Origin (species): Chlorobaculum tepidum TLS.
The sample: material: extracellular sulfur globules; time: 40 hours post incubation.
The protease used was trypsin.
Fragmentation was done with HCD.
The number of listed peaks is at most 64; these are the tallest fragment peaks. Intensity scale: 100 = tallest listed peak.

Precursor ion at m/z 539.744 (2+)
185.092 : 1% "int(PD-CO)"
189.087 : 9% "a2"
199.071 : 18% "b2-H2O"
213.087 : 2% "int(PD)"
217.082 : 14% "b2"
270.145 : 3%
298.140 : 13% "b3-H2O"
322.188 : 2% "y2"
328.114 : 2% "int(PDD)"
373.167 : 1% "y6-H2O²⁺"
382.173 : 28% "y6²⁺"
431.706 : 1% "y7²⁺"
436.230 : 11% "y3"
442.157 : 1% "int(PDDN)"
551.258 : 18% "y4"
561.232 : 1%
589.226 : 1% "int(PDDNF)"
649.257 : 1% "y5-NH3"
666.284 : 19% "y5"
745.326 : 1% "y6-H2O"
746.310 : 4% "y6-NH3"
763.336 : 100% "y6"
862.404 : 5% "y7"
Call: DTVPDDNFR (near certain, 99%)
PTMs: none
Elemental formula: C45H67N13O18
Calculated mass: 1077.4727 Da
Intensity explained: 98%
Cleavages seen: 6 of 8
Organism: Chlorobaculum tepidum
Measured neutral mass: 1077.473 Da
Stretches of unproven order: D1-T2, F8-R9